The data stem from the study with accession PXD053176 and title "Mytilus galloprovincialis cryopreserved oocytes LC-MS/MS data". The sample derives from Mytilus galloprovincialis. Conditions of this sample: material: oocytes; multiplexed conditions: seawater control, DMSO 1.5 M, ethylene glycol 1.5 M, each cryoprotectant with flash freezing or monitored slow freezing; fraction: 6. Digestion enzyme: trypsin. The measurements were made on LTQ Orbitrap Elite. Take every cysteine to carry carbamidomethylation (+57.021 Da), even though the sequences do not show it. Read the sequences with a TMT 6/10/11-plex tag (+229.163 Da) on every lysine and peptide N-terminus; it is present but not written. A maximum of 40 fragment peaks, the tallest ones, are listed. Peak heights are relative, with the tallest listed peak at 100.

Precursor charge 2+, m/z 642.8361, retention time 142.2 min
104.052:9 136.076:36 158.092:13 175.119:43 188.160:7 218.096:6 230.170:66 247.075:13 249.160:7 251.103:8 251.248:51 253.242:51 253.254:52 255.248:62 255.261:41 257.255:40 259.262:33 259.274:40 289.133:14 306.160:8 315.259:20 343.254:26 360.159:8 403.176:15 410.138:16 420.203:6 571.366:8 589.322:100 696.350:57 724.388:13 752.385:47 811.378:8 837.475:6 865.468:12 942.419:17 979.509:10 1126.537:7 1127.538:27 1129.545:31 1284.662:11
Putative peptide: LMDYLNMR (prob. 0.99)
Modified residues: only the fixed ones; Elemental formula: C53[13C]4H94N13[15N]O15S2; Error: +0.6 ppm; Share of listed intensity explained: 54%; Backbone bonds with an ion: 7 of 7; Protein: Ferritin (MGAL_10B061171, A0A8B6GDF2); Organism: Mytilus galloprovincialis; Order not shown by the fragments: none
Assigned peaks: 589.32: b3, 230.17: intact tag, 696.35: y5, 752.39: b4, 175.12: y1, 136.08: imm(Y), 343.25: b1, 315.26: a1, 942.42: y7, 410.14: int. MDY, 403.18: y3-NH3, 289.13: y2-NH3, 247.08: int. MD, 158.09: y1-NH3, 724.39: a4, 865.47: b5, 1284.66: prec, 979.51: b6, 104.05: imm(M), 306.16: y2, 811.38: y6, 420.20: y3, 837.48: a5